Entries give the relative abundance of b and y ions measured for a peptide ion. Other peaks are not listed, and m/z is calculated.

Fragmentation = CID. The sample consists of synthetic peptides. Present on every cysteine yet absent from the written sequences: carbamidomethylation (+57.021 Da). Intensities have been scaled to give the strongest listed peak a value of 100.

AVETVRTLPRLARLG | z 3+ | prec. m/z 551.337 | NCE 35
171.11=23% = b2+
173.12=3% = y3++
189.12=5% = y2+
208.63=1% = y4++
265.18=2% = y5++
300.16=6% = b3+
343.23=4% = y6++
345.22=5% = y3+
379.21=4% = b7++
391.75=44% = y7++
401.20=5% = b4+
416.26=19% = y4+
448.30=51% = y8++
498.82=82% = y9++
500.27=18% = b5+
529.35=100% = y5+
562.33=30% = b10++
576.87=11% = y10++
626.40=22% = y11++
654.39=9% = b12++
656.37=30% = b6+
676.93=19% = y12++
685.45=6% = y6+
741.45=43% = y13++
757.42=18% = b7+
782.50=54% = y7+
790.98=2% = y14++
870.50=21% = b8+
895.58=1% = y8+
967.56=2% = b9+
996.63=1% = y9+
1307.78=1% = b12+

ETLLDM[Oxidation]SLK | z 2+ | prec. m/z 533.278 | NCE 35
231.10=2% = b2+
260.20=7% = y2+
305.15=1% = y5++
344.18=3% = b3+
347.23=13% = y3+
361.69=3% = y6++
418.23=16% = y7++
457.27=5% = b4+
468.76=3% = y8++
494.26=20% = y4+
572.29=2% = b5+
609.29=100% = y5+
719.33=1% = b6+
722.38=34% = y6+
806.36=6% = b7+
835.46=12% = y7+
919.44=8% = b8+
936.51=2% = y8+

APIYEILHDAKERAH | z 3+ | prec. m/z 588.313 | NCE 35
169.10=1% = b2+
227.11=1% = y2+
282.18=3% = b3+
320.68=1% = y5++
356.20=16% = y6++
383.21=2% = y3+
413.71=7% = y7++
445.24=2% = b4+
469.26=1% = b8++
482.24=7% = y8++
512.26=5% = y4+
526.77=5% = b9++
538.78=6% = y9++
562.29=1% = b10++
574.29=3% = b5+
595.33=5% = y10++
626.34=1% = b11++
640.35=3% = y5+
659.85=31% = y11++
687.37=1% = b6+
690.86=1% = b12++
711.39=5% = y6+
741.38=100% = y12++
768.91=1% = b13++
797.92=66% = y13++
800.46=2% = b7+
804.43=3% = b14++
826.42=3% = y7+
846.45=7% = y14++
937.51=1% = b8+
963.48=1% = y8+
1052.54=5% = b9+
1076.56=1% = y9+
1123.58=1% = b10+
1189.64=1% = y10+
1251.67=1% = b11+
1481.75=1% = y12+

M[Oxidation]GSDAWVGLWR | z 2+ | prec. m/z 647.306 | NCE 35
205.06=5% = b2+
292.10=6% = b3+
361.20=42% = y2+
407.12=11% = b4+
408.73=1% = y6++
444.25=3% = y7++
474.28=14% = y3+
478.16=18% = b5+
531.30=100% = y4+
545.28=6% = y9++
630.37=79% = y5+
664.24=16% = b6+
763.31=38% = b7+
816.45=50% = y6+
820.33=8% = b8+
887.49=23% = y7+
933.41=21% = b9+
1002.52=21% = y8+
1089.55=8% = y9+
1119.49=12% = b10+
1146.57=8% = y10+

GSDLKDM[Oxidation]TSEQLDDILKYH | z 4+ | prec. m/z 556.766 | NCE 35
156.08=1% = y1+
224.12=1% = y3++
225.14=1% = y5+++
251.14=1% = b5++
260.09=5% = b3+
263.48=1% = y6+++
280.66=2% = y4++
301.82=1% = y7+++
319.14=3% = y2+
337.21=8% = y5++
339.52=1% = y8+++
373.17=9% = b4+
382.17=10% = b7++
382.20=10% = y9+++
394.72=9% = y6++
425.22=4% = y10+++
432.69=5% = b8++
447.24=5% = y3+
452.23=18% = y7++
454.23=24% = y11+++
476.21=13% = b9++
487.91=7% = y12+++
501.27=7% = b5+
508.77=34% = y8++
536.92=22% = y13+++
540.73=23% = b10++
560.32=5% = y4+
575.27=6% = y14+++
604.76=6% = b11++
616.29=5% = b6+
635.98=5% = b17+++
637.32=100% = y10++
661.30=10% = b12++
673.40=3% = y5+
680.84=58% = y11++
690.33=6% = b18+++
723.01=4% = y18+++
731.36=16% = y12++
763.33=4% = b7+
776.33=3% = b14++
788.43=3% = y6+
862.40=2% = y14++
864.38=5% = b8+
889.41=1% = b16++
903.46=3% = y7+
926.44=1% = y15++
951.41=2% = b9+
953.46=1% = b17++
1016.54=1% = y8+
1080.45=1% = b10+
1144.60=1% = y9+
1208.51=1% = b11+
1436.62=1% = b13+

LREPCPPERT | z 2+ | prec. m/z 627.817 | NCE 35
270.19=22% = b2+
276.17=19% = y2+
300.16=2% = y5++
328.66=1% = b5++
377.19=4% = b6++
380.18=2% = y6++
399.24=38% = b3+
405.21=1% = y3+
425.72=4% = b7++
428.70=5% = y7++
490.24=4% = b8++
493.22=2% = y8++
496.29=4% = b4+
502.26=4% = y4+
568.29=73% = b9++
571.27=8% = y9++
599.31=66% = y5+
656.32=47% = b5+
753.37=7% = b6+
759.35=6% = y6+
850.42=3% = b7+
856.40=100% = y7+
979.47=41% = b8+
985.44=35% = y8+
1135.57=1% = b9+

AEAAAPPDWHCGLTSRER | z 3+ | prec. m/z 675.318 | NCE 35
201.09=1% = b2+
230.63=1% = y3++
272.12=4% = b3+
274.15=1% = y4++
304.16=1% = y2+
324.67=1% = y5++
343.16=3% = b4+
381.22=1% = y6++
414.20=6% = b5+
460.26=2% = y3+
489.74=1% = y8++
511.25=1% = b6+
523.74=1% = b10++
547.29=2% = y4+
558.27=1% = y9++
603.75=2% = b11++
608.30=1% = b7+
648.34=5% = y5+
651.31=4% = y10++
708.83=2% = y11++
723.33=1% = b8+
739.33=1% = b14++
757.35=4% = y12++
761.43=2% = y6+
782.85=1% = b15++
805.88=100% = y13++
818.45=2% = y7+
841.40=23% = y14++
860.90=1% = b16++
876.92=16% = y15++
909.41=1% = b9+
912.43=22% = y16++
925.42=2% = b17++
978.48=1% = y8+
1046.47=1% = b10+
1115.54=1% = y9+
1206.50=1% = b11+
1263.52=1% = b12+
1513.70=1% = y12+

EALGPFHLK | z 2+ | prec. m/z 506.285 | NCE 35
147.11=3% = y1+
201.09=21% = b2+
260.20=11% = y2+
272.67=1% = y4++
314.17=9% = b3+
321.19=5% = y5++
349.70=27% = y6++
371.19=7% = b4+
397.26=13% = y3+
406.24=82% = y7++
433.23=1% = b8++
441.76=17% = y8++
544.32=3% = y4+
615.31=2% = b6+
641.38=53% = y5+
698.40=100% = y6+
752.37=10% = b7+
811.48=36% = y7+
865.46=16% = b8+
882.52=4% = y8+

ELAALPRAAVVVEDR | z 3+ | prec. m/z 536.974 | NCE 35
175.12=1% = y1+
210.10=1% = y3++
243.13=3% = b2+
259.63=5% = y4++
290.15=4% = y2+
309.17=16% = y5++
314.17=1% = b3+
358.70=8% = y6++
385.21=1% = b4+
394.22=1% = y7++
411.75=1% = b8++
419.19=27% = y3+
429.74=2% = y8++
447.26=2% = b9++
496.80=4% = b10++
498.29=3% = b5+
518.26=44% = y4+
546.33=3% = b11++
556.31=100% = y10++
595.34=2% = b6+
595.87=2% = b12++
612.86=45% = y11++
617.33=32% = y5+
648.38=14% = y12++
660.39=1% = b13++
683.89=39% = y13++
716.39=11% = y6+
740.44=1% = y14++
751.45=1% = b7+
787.43=1% = y7+
822.48=1% = b8+
858.47=1% = y8+
893.52=1% = b9+
992.59=1% = b10+
1091.66=1% = b11+

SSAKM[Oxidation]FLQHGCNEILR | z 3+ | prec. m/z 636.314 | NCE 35
201.15=3% = y3++
246.11=1% = b3+
261.12=8% = b5++
265.67=4% = y4++
288.20=5% = y2+
374.20=13% = b4+
391.20=7% = b7++
401.29=14% = y3+
431.22=4% = y7++
455.23=26% = b8++
499.75=64% = y8++
521.24=10% = b5+
523.76=35% = b9++
530.33=12% = y4+
552.27=14% = b10++
563.77=19% = y9++
620.32=56% = y10++
644.37=9% = y5+
668.31=12% = b6+
689.31=14% = b12++
693.85=37% = y11++
753.83=20% = b13++
767.37=99% = y12++
781.39=16% = b7+
804.40=25% = y6+
810.37=38% = b14++
831.42=42% = y13++
861.42=100% = y7+
866.91=31% = b15++
866.93=31% = y14++
909.45=27% = b8+
910.45=14% = y15++
998.48=23% = y8+
1046.51=4% = b9+
1126.54=8% = y9+
1386.69=1% = y11+

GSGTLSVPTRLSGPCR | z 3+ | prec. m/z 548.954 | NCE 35
168.08=1% = y2++
175.12=1% = y1+
202.08=1% = b3+
216.60=1% = y3++
245.12=1% = y4++
303.13=4% = b4+
335.15=1% = y2+
345.17=1% = y6++
416.21=10% = b5+
423.22=2% = y7++
432.20=6% = y3+
473.75=3% = y8++
478.76=1% = b10++
489.22=5% = y4+
503.25=5% = b6+
522.27=77% = y9++
535.30=7% = b11++
571.81=30% = y10++
576.26=5% = y5+
578.82=7% = b12++
602.31=7% = b7+
607.33=5% = b13++
615.32=100% = y11++
655.86=2% = b14++
671.87=27% = y12++
689.34=3% = y6+
699.37=4% = b8+
722.39=9% = y13++
735.87=3% = b15++
750.90=23% = y14++
794.42=2% = y15++
800.41=1% = b9+
845.44=1% = y7+
946.49=1% = y8+
956.52=1% = b10+
1043.54=1% = y9+
1069.60=1% = b11+
1156.63=1% = b12+